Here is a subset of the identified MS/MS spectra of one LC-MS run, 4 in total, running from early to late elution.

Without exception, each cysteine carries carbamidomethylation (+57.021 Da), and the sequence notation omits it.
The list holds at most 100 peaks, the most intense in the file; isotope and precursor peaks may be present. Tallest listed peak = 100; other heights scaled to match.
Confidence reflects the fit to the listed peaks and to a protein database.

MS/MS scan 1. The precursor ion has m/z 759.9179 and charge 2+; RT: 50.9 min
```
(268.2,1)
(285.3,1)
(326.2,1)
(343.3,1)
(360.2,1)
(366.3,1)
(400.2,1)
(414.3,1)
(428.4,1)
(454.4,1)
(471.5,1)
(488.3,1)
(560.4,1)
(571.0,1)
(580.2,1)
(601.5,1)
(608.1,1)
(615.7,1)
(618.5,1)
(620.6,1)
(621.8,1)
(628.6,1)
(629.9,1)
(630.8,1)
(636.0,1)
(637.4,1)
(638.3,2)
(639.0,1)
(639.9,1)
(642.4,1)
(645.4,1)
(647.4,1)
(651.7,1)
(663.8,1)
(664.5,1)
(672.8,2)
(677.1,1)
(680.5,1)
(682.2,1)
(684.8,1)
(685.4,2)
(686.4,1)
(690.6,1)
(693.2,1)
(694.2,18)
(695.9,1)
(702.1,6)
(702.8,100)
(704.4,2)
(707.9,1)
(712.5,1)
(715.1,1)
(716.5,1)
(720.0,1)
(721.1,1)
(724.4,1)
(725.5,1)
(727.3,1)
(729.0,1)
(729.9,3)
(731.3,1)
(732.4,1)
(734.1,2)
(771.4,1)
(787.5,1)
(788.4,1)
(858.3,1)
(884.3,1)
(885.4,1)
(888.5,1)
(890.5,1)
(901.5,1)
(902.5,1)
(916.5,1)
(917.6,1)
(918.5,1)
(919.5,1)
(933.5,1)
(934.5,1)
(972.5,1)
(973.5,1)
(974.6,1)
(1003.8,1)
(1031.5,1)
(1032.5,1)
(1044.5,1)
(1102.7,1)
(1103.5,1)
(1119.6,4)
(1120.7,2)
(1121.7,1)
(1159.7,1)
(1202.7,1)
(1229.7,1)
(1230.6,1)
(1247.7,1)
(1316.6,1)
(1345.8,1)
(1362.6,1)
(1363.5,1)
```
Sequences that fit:
1) DKRFANWLKNAR	0.99
Modified residues: none
Elemental formula: C68H107N23O17
Precursor mass error: -0.2 ppm
Fragment annotation: 702.8 (y11++), 694.2 (y11-NH3++), 1119.6 (y9), 1120.7 (y9 isotope), 638.3 (y10++)

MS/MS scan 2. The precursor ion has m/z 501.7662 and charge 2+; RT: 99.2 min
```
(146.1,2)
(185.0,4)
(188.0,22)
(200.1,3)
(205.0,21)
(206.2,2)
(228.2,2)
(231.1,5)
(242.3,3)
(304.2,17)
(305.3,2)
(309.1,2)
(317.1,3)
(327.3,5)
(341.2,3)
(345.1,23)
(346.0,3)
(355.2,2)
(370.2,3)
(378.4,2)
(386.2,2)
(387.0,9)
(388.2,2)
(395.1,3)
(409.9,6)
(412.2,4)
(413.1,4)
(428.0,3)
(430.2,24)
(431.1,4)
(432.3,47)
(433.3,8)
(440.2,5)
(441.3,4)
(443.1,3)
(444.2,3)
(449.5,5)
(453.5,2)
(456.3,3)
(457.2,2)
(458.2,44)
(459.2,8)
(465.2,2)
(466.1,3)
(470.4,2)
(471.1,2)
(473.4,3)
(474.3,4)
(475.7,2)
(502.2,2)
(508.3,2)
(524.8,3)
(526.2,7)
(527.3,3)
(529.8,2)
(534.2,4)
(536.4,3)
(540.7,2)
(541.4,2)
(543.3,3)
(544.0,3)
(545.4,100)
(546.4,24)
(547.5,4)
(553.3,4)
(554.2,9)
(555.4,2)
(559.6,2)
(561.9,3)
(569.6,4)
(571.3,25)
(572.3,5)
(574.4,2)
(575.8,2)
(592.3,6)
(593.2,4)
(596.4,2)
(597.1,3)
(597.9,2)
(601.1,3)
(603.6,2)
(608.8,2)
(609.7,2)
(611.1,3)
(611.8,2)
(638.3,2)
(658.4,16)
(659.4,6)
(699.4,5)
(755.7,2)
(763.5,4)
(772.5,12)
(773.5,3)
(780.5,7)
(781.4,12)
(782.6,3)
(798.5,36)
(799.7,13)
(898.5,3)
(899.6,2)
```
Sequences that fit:
1) DDNLIKVW	0.99
Modified residues: none
Elemental formula: C46H71N11O14
Precursor mass error: -0.3 ppm
Fragment annotation: 545.4 (y4), 432.3 (y3), 458.2 (b4), 798.5 (b7), 571.3 (b5), 430.2 (a4), 546.4 (y4 isotope), 345.1 (b3), 205.0 (y1), 304.2 (y2), 658.4 (y5), 772.5 (y6), 781.4 (b7-NH3), 554.2 (b5-NH3), 387.0 (y6++), 459.2 (b4 isotope), 433.3 (y3 isotope), 780.5 (b7-H2O), 659.4 (y5 isotope), 231.1 (b2), 440.2 (b4-H2O), 572.3 (b5 isotope), 699.4 (b6), 553.3 (b5-H2O), 317.1 (a3), 782.6 (b7-NH3 isotope), 773.5 (y6 isotope), 555.4 (b5-NH3 isotope)

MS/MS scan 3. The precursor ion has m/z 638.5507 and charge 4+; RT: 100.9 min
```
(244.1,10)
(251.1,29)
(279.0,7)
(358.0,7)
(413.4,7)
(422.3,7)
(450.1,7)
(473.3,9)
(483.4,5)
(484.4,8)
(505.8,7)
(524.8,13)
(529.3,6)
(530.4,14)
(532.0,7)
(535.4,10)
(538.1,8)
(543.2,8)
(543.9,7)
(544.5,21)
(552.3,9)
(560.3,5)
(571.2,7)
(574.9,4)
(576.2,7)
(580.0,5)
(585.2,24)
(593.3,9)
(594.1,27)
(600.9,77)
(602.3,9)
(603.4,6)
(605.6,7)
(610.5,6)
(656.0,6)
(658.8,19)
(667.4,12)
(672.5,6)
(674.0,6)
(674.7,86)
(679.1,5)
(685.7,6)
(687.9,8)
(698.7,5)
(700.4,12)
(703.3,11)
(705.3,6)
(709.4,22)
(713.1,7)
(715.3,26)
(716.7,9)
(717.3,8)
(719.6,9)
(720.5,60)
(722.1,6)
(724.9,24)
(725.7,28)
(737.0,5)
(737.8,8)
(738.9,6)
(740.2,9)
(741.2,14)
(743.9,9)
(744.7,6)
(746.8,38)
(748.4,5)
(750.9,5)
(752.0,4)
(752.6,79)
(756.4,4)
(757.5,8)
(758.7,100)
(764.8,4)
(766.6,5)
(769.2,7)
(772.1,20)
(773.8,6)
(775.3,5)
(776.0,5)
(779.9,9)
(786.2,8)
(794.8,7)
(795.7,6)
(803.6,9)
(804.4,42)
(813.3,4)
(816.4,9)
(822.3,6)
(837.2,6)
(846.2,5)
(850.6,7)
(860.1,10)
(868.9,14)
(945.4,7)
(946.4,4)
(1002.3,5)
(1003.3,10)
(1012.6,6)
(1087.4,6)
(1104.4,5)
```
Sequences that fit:
1) DYLHTWEGTTFIEDESHFVPK	0.99
Modified residues: none
Elemental formula: C118H163N27O37
Precursor mass error: +1.3 ppm
Fragment annotation: 758.7 (y19+++), 674.7 (y11++), 600.9 (y10++), 251.1 (a2), 724.9 (y12++), 544.5 (y9++), 868.9 (y15++), 667.4 (b11-H2O++), 244.1 (y2), 816.4 (b6), 473.3 (b7++ or y4-NH3), 552.3 (b9++), 279.0 (b2), 945.4 (b7), 1087.4 (y9), 529.3 (b4), 1002.3 (b8), 946.4 (b7 isotope)

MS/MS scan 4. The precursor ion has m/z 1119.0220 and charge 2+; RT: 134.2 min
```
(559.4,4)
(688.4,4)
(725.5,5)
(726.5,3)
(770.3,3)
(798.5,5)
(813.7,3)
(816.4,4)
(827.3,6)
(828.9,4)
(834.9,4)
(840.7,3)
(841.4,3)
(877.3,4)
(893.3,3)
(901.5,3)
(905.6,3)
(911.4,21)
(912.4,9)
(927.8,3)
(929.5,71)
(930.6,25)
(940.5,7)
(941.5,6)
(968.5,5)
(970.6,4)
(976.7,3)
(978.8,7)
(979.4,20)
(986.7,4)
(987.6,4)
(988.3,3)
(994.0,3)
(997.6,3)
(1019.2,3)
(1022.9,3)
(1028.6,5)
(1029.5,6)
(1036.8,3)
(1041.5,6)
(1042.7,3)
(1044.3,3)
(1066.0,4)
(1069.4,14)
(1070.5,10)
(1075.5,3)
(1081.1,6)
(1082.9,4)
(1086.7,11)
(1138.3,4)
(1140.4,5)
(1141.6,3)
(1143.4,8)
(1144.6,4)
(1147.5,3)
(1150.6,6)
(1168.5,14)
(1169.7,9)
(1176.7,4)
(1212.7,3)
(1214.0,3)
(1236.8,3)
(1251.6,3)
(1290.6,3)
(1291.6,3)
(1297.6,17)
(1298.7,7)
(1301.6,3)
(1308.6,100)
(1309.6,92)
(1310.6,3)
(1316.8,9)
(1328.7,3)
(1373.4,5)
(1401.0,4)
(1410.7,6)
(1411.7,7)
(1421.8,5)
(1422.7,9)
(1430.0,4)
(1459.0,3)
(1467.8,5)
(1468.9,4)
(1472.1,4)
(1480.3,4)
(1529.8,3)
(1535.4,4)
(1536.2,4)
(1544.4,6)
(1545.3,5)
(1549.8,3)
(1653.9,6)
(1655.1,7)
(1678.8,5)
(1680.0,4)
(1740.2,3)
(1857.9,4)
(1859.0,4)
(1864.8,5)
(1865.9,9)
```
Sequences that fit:
1) DASVWEQIPAAELGGEGFVDF	0.99
Modified residues: none
Elemental formula: C102H145N23O34
Precursor mass error: -1.3 ppm
Fragment annotation: 1308.6 (y13), 1309.6 (y13 isotope), 929.5 (b8), 930.6 (b8 isotope), 911.4 (b8-H2O), 1297.6 (b12), 1168.5 (b11), 1069.4 (y10), 1070.5 (y10 isotope), 1169.7 (b11 isotope), 940.5 (y9), 1298.7 (b12 isotope), 1410.7 (b13), 827.3 (y8), 1150.6 (b11-H2O), 1678.8 (y16), 1864.8 (y17), 1467.8 (b14), 1140.4 (y11), 1468.9 (b14 isotope), 559.4 (b5), 1859.0 (b18 isotope), 688.4 (b6), 816.4 (b7), 1857.9 (b18), 901.5 (a8), 1290.6 (y13-H2O), 1549.8 (y15), 1141.6 (y11 isotope), 770.3 (y7)

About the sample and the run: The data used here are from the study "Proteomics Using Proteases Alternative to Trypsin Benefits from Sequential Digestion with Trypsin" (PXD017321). The sample comes from Schizosaccharomyces pombe OY26. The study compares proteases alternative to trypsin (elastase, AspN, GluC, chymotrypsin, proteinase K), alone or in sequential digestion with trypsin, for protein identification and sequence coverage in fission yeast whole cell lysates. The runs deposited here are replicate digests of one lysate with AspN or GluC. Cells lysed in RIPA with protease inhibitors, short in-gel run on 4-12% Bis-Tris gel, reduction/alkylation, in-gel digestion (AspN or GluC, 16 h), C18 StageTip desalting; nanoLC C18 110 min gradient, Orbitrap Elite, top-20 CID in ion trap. Digest: Asp-N. The spectra come from LTQ Orbitrap Elite, and fragmentation was by CID. Fragment m/z values are accurate only to about 0.5.